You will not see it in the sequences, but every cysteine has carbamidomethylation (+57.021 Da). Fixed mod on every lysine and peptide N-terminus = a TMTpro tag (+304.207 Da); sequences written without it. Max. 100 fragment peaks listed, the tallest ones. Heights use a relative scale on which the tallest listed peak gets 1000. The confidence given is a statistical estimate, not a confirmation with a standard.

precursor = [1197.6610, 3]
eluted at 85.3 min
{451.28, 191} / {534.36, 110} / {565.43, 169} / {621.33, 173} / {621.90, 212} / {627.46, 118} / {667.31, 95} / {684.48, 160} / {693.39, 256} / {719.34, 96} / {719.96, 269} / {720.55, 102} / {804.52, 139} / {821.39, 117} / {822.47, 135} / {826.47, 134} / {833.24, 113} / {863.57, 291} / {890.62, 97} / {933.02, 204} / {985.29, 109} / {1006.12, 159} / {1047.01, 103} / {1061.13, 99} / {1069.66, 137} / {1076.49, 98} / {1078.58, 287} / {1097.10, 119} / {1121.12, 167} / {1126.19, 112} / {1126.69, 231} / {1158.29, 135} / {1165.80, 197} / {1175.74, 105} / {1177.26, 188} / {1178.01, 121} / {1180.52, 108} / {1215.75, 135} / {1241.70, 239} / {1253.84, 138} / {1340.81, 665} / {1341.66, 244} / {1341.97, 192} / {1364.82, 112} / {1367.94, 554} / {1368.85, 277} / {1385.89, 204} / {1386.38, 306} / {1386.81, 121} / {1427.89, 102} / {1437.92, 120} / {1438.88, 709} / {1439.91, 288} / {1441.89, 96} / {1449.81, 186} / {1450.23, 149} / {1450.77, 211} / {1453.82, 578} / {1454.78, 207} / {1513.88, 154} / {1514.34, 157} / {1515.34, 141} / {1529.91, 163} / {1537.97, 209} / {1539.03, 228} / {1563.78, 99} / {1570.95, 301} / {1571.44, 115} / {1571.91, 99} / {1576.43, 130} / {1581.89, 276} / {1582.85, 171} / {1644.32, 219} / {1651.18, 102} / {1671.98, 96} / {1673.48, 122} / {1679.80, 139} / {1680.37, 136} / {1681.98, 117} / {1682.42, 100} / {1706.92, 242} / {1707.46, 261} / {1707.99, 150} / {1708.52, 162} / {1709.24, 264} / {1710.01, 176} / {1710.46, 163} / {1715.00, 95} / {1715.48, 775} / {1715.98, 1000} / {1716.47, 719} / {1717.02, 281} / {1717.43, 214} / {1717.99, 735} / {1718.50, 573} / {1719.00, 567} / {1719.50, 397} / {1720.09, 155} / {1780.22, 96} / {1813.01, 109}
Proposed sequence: TQGGSQTNYVLQTEELVANKQQNK
Estimated confidence: firm, 99%
PTMs: only the fixed ones | Formula: C136[13C]21H259N37[15N]6O51 | Share of listed intensity explained: 36% | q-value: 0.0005 | Observed mass: 3589.961 Da
Assignments: y7 at 1438.88 | b10 at 1340.81 | b11 at 1453.82 | y6 at 1367.94 | b23^2+ at 1570.95 | b6 at 863.57 | y7 iso1 at 1439.91 | b8 at 1078.58 | y6 iso1 at 1368.85 | b12 at 1581.89 | y3 at 693.39 | b10 iso1 at 1341.66 | b9 at 1241.70 | y8 iso1 at 1539.03 | y8 at 1537.97 | b11 iso1 at 1454.78 | b20^2+ at 1385.89 | y1 at 451.28 | b21^2+ at 1449.81 | b12 iso1 at 1582.85 | y2 at 565.43 | b22^2+ at 1513.88 | y4-NH3 at 804.52 | y5 at 1253.84 | y13^2+ at 1069.66 | y4 at 821.39 | y18^2+ at 1364.82 | y14^2+ at 1126.19 | b2 at 534.36 | y15^2+ at 1175.74 | y9 at 1651.18 | y10 at 1780.22

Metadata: The sample is from Macaca mulatta. Conditions of this sample: run type: fraction series; material: seminal fluid; mixed conditions: pre-THC, moderate THC, heavy THC and post-discontinuation samples plus pooled reference. The digesting enzyme was trypsin. Instrument: Orbitrap Fusion. Fragment tolerance: 0.5 m/z.